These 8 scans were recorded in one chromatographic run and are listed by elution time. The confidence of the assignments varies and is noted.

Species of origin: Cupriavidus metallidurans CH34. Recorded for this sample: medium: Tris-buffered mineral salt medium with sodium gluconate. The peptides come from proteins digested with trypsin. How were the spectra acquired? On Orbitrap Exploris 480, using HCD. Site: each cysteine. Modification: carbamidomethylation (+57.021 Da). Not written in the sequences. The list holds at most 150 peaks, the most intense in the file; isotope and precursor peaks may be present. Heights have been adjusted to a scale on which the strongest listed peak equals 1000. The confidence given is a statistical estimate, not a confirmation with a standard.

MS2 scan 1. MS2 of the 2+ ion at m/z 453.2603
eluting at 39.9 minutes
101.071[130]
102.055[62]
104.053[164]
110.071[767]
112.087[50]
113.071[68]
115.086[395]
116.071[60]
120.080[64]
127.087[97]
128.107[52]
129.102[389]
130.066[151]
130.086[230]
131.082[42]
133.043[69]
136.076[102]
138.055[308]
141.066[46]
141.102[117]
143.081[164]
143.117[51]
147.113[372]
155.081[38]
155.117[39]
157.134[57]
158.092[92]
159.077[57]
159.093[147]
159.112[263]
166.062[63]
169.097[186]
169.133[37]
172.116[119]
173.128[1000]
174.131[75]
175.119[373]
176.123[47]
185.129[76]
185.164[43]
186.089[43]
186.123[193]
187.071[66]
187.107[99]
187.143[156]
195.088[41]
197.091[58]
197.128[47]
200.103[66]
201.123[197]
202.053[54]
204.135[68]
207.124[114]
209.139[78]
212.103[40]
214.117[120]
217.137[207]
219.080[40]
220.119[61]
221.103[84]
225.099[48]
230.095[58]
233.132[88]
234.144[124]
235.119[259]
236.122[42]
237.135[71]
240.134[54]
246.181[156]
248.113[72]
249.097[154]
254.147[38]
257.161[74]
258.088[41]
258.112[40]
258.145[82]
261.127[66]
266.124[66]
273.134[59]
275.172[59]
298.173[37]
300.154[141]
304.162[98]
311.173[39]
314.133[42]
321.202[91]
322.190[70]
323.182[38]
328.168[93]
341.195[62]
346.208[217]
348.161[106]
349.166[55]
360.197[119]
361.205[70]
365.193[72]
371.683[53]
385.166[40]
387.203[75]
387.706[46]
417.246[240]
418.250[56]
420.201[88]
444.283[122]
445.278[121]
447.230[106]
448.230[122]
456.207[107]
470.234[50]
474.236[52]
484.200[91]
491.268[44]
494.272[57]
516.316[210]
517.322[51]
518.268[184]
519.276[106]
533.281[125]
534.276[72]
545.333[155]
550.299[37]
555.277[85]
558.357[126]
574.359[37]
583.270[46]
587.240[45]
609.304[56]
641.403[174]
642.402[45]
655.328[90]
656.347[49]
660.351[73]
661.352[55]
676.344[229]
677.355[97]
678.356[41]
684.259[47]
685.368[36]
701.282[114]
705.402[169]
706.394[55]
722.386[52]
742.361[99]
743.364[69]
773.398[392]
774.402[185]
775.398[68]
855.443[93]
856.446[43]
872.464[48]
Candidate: SIM[Oxidation]LVAQK - almost certain
Precursor mass error: +0.9 ppm
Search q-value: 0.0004
Protein match: Lon protease (lon, Q1LM64)
Residues: 52-59
Peak annotations: a2 at 173.128, y1-H2O at 129.102, y1 at 147.113, y1-NH3 at 130.086, y3 at 346.208, b2 at 201.123, y6-CH4SO at 641.403, y6 at 705.402, Imm-M at 104.053, Imm-Q at 101.071, y5 at 558.357, y4 at 445.278, M[Oxidation]LV internal at 360.197, b3 at 348.161, y2-NH3 at 258.145, a2 M+1 at 174.131, y2-H2O at 257.161, y2 at 275.172, b3 M+1 at 349.166, y6-CH4SO M+1 at 642.402
Likely co-fragmented peptide: VNWTLSHAGTNR/3 at m/z 452.57, with y1 at 175.119, b2 at 214.117, y4 at 447.230, y5 at 518.268, y6 at 655.328, y7 at 742.361, y8 at 855.443

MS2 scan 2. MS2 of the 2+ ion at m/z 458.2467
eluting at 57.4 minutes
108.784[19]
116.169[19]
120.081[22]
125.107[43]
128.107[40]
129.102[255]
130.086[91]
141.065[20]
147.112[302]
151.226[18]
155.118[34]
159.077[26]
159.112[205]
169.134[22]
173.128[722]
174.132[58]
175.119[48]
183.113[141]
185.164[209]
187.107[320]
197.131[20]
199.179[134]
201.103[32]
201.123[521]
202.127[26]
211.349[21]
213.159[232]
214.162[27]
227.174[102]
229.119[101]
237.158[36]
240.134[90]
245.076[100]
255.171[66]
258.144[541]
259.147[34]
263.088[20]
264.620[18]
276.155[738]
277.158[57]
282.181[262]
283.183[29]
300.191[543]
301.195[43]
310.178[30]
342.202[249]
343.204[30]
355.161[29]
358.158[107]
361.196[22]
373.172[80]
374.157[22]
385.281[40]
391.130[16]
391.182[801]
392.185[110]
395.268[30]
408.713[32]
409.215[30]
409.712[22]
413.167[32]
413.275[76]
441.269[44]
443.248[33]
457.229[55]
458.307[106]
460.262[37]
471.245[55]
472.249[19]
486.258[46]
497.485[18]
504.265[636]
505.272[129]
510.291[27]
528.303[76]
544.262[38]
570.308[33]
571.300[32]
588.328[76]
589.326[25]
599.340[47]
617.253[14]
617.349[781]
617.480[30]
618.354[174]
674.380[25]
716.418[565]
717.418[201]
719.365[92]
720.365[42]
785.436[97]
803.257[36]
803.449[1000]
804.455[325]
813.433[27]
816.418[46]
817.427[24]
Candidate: VPMQVWR - highly likely
Precursor mass error: -0.9 ppm
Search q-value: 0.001
Protein match: Probable periplasmic serine endoprotease DegP-like (mucD, Q1LKM7)
Residues: 362-368
Peak annotations: y5 at 719.365, y4 at 588.328, y1 at 175.119, y6 at 816.418, y5 M+1 at 720.365, y3 at 460.262, y3-NH3 at 443.248, y4-NH3 at 571.300, y6^2 at 408.713, y6^2 M+1 at 409.215, y6 M+1 at 817.427, a2 at 169.134, y2 at 361.196, b2 at 197.131
Likely co-fragmented peptide: ISVLIDEK/2 at m/z 458.77, with y1 at 147.112, b2 at 201.123, y2 at 276.155, b3 at 300.191, y3 at 391.182, b4 at 413.275, y4 at 504.265, y5 at 617.349, y6 at 716.418, y7 at 803.449

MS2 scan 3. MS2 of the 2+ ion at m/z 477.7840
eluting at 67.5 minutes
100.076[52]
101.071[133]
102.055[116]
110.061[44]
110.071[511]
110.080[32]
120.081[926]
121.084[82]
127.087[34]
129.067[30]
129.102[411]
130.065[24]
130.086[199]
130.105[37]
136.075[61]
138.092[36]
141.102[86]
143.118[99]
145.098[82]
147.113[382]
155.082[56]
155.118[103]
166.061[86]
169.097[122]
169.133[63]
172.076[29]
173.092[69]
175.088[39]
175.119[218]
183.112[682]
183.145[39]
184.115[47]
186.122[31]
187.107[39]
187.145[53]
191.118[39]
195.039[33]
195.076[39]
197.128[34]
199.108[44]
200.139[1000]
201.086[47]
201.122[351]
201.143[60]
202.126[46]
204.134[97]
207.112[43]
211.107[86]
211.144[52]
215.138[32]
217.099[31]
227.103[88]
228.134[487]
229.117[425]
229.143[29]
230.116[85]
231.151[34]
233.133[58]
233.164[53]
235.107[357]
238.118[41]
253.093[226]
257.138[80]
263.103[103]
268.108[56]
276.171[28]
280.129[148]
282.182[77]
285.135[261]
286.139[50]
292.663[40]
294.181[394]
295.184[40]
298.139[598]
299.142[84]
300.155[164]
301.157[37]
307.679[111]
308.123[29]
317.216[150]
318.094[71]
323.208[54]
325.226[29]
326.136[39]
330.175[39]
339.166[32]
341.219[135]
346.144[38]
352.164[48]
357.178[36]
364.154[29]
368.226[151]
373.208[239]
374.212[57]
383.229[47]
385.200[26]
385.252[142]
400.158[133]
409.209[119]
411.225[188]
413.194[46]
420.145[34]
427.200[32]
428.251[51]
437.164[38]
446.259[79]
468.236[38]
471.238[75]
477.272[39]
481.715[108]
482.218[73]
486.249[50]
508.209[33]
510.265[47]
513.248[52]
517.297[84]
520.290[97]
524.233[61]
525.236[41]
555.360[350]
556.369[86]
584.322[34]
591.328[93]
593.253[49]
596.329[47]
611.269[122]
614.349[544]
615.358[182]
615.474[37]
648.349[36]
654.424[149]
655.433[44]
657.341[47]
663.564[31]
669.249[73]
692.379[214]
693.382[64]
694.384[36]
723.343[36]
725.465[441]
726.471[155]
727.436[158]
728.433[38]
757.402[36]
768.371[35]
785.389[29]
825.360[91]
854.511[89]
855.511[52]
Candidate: NLIPAELGK - almost certain
Precursor mass error: -1.2 ppm
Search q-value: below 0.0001
Protein match: 2-Oxopent-4-enoate hydratase (mhpD2, Q1LSA9)
Residues: 196-204
Peak annotations: a2 at 200.139, PAE internal at 298.139, y6 at 614.349, b2 at 228.134, y1-H2O at 129.102, y1 at 147.113, y1-NH3 at 130.086, IPAE internal at 411.225, y6 M+1 at 615.358, ELG internal at 300.155, y7 at 727.436, y3 at 317.216, PAE-H2O internal at 280.129, b3 at 341.219, Imm-E at 102.055, y6^2 at 307.679, y2 at 204.134, b2-NH3 at 211.107, y5 at 517.297, PAE internal M+1 at 299.142, y4 at 446.259, IPA internal at 282.182, a2 M+1 at 201.143, b3-H2O at 323.208, y4-H2O at 428.251, y2-NH3 at 187.107, y7 M+1 at 728.433, ELG internal M+1 at 301.157, y1-H2O M+1 at 130.105, y2-H2O at 186.122

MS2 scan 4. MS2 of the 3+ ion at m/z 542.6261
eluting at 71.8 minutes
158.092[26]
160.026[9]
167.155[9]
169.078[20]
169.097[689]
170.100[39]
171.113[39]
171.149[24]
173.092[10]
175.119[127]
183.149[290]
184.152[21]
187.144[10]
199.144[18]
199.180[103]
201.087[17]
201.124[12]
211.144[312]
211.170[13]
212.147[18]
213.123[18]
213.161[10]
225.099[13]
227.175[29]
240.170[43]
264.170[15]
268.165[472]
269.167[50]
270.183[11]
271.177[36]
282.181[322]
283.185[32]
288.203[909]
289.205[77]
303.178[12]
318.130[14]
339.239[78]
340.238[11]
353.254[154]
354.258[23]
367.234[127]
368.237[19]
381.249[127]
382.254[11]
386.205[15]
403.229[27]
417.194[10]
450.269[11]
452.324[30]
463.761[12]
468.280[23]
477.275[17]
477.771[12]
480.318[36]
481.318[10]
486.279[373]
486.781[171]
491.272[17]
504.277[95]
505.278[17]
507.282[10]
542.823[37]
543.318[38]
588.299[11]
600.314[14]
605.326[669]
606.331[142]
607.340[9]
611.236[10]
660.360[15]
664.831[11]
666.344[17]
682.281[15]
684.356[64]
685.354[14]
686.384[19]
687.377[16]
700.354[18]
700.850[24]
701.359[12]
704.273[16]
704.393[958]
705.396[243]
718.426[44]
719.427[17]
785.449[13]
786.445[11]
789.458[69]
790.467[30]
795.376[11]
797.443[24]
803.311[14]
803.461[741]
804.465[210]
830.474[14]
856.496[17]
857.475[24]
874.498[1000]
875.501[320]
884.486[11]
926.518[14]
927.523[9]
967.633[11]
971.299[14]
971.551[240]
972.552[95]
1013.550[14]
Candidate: LLAEADSHALPYAVR - highly likely
Precursor mass error: -0.5 ppm
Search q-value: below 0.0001
Protein match: DUF484 family protein (Rmet_0056, Q1LSD4)
Residues: 83-97
Peak annotations: y1 at 175.119, a2 at 199.180, y7 at 789.458, y6 at 718.426, y7 M+1 at 790.467, b2 at 227.175, y1-NH3 at 158.092, b7 at 700.354, y6 M+1 at 719.427, y9 at 1013.550, y11^2 at 600.314, y8 at 926.518, y8^2 at 463.761, b7 M+1 at 701.359, y5^2 at 303.178, y12^2 at 664.831, y9^2 at 507.282, y8 M+1 at 927.523
Likely co-fragmented peptide: LPAVVTTDLR/2 at m/z 542.82, with b2 at 211.144, b3 at 282.181, y2 at 288.203, b4 at 381.249, y3 at 403.229, b5 at 480.318, y4 at 504.277, y5 at 605.326, y6 at 704.393, b8 at 797.443, y7 at 803.461, y8 at 874.498, y9 at 971.551

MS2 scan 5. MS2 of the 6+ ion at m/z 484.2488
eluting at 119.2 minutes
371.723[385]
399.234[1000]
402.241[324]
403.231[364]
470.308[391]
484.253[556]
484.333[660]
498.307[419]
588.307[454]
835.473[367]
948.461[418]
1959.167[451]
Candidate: RIEVETDDDSIAAHFLHLLHGEAPSK - about even
Peak annotations: b3 at 399.234, y6 at 588.307, b4 at 498.307, a4 at 470.308, y4 at 402.241

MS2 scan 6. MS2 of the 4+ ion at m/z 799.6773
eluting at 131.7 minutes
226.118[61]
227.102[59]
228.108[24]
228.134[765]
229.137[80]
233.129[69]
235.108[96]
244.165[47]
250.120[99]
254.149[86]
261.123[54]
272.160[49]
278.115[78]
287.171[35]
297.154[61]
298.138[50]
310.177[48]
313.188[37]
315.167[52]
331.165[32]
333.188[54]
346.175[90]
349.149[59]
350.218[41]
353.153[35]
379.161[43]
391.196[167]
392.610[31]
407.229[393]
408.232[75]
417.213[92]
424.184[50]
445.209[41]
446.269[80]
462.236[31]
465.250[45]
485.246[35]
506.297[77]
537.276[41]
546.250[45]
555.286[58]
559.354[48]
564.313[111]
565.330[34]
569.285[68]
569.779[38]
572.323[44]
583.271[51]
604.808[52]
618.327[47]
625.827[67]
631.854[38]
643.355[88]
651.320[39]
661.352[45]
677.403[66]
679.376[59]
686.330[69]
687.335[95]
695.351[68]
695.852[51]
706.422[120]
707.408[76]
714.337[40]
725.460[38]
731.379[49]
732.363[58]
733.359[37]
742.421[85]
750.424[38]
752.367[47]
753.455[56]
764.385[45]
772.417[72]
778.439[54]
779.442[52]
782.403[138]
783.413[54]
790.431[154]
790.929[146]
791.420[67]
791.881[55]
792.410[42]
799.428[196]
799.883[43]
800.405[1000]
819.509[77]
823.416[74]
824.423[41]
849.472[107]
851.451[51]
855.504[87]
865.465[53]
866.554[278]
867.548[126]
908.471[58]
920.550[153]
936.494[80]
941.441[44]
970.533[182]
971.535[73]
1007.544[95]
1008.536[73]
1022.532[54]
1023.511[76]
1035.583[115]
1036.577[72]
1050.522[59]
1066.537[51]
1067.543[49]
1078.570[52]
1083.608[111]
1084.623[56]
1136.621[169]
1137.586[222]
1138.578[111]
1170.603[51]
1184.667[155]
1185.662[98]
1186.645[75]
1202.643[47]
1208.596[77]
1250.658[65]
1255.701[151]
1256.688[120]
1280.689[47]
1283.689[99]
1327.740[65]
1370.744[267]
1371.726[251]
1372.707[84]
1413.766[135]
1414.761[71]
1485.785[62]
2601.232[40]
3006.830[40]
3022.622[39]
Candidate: LNYASGGIGSAAHLSGAALASAATIDLVHVPYK - highly likely
Precursor mass error: +2.4 ppm
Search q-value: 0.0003
Protein match: Extra-cytoplasmic solute receptor UPF0065 (bug, Q1LCL9)
Residues: 161-193
Peak annotations: b2 at 228.134, y3 at 407.229, y8 at 970.533, b3 at 391.196, y10 at 1184.667, y15-H2O^2 at 790.431, y11 at 1255.701, y15-H2O^2 M+1 at 790.929, y13 at 1413.766, y9 at 1083.608, y10 M+1 at 1185.662, y5 at 643.355, y7 at 855.504, LAS-H2O internal at 254.149, y6 at 742.421, b2 M+1 at 229.137, y4 at 506.297, y3 M+1 at 408.232, y8 M+1 at 971.535, y13 M+1 at 1414.761, NYA internal at 349.149, SGGI internal at 315.167, LAS internal at 272.160, y2 at 310.177, b17^2 at 764.385, YASG internal at 379.161, b4-NH3 at 445.209, LVH internal at 350.218, GAAL internal at 313.188, b4 at 462.236

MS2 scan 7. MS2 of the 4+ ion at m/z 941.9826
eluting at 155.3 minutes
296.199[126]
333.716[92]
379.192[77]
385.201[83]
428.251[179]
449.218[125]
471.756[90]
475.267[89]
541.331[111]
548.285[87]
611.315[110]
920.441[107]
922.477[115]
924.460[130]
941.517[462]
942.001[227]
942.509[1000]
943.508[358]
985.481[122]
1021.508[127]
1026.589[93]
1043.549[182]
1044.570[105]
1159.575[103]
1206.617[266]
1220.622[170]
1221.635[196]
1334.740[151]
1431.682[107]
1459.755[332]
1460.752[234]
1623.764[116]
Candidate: ASVGLIIAEATQVSETAQGYTNTPGVYTPEQIAAWK - about even
Peak annotations: y13 at 1459.755, y10 at 1206.617, y13 M+1 at 1460.752, y9 at 1043.549, b5 at 428.251, b6 at 541.331, b11 at 1026.589, y8^2 at 471.756, y4 at 475.267

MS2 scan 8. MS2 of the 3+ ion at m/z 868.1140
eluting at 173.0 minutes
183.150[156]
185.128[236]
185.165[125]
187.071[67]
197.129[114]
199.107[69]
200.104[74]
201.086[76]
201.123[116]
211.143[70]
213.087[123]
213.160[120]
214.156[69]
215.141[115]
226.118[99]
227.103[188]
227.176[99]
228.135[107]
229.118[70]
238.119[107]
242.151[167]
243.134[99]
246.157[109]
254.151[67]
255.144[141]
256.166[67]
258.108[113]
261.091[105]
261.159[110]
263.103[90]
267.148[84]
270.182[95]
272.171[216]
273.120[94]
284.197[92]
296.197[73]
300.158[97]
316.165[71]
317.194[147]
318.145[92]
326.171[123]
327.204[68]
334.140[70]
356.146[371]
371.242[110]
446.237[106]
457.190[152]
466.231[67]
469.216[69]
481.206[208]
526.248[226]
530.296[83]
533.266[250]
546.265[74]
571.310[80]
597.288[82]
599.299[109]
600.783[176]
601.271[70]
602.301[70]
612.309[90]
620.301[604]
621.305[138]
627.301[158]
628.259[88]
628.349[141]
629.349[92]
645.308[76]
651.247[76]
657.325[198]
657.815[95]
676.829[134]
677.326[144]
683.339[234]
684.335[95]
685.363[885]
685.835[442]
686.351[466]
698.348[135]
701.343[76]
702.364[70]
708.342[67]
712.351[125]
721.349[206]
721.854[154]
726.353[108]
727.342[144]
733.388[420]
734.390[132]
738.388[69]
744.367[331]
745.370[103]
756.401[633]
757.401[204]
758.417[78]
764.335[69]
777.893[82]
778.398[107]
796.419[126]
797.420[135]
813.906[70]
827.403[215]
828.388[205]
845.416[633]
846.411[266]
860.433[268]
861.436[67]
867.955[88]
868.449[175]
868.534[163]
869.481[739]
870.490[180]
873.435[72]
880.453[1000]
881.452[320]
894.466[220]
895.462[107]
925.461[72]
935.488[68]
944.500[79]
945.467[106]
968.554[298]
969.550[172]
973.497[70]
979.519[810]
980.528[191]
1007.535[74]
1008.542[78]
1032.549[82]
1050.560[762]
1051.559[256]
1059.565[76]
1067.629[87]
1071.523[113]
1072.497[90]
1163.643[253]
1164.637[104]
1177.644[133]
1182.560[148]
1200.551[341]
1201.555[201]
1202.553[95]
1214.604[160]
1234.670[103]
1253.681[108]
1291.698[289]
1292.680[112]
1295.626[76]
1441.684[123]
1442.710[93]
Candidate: ETISAQALMEQFDAVVLAGGAEVPR - highly likely
Precursor mass error: +3.6 ppm
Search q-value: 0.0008
Protein match: Glutamate synthase, 4Fe-4S protein, small subunit (gltD, Q1LI92)
Residues: 231-255
Peak annotations: y7 at 685.363, y8 at 756.401, y10 at 968.554, b7-H2O at 683.339, y2 at 272.171, y8 M+1 at 757.401, y10 M+1 at 969.550, y2-NH3 at 255.144, y6 at 628.349, b8-NH3 at 797.420, b8-H2O at 796.419, b2-H2O at 213.087, b3-H2O at 326.171, y3 at 371.242, y13 at 1253.681, b9 at 945.467, y6 M+1 at 629.349, b6-H2O at 612.309, y11 at 1067.629, y5 at 571.310, b7 at 701.343, y8-H2O at 738.388